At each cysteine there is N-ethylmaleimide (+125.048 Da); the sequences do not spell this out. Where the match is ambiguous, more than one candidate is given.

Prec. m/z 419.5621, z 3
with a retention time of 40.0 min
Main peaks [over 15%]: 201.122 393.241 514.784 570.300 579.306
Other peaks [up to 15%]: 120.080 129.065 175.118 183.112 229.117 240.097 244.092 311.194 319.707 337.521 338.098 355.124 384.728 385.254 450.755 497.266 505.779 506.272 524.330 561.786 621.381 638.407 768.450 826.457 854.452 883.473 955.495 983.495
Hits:
1. VEQDFPRPLR	0.99
Formula: C56H89N17O16; Precursor error: -2.3 ppm; Matched intensity: 94%; Bonds covered: 7 of 9; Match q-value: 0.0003; Measured neutral mass: 1255.664 Da
Peak identities:
579.306 → y9 2+
514.784 → y8 2+
393.241 → y6 2+
201.122 → a2
570.300 → y9-H2O 2+
506.272 → y8-NH3 2+
450.755 → y7 2+
621.381 → y5-NH3
319.707 → y5 2+
175.118 → y1
229.117 → b2
505.779 → y8-H2O 2+
385.254 → y3
120.080 → immonium F
311.194 → y5-NH3 2+
883.473 → y7-NH3
768.450 → y6-NH3
244.092 → int(QD)
384.728 → y6-NH3 2+
524.330 → y4-NH3
638.407 → y5

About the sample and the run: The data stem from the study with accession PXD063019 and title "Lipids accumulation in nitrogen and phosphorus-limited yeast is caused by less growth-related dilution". Species listed for the study: Yarrowia lipolytica and Rhodotorula toruloides. Conditions of this sample: strain: IFO0880; material: cells; method: label-free data-dependent acquisition, Orbitrap Fusion Lumos. Peptides were generated by digestion with trypsin. These are HCD spectra.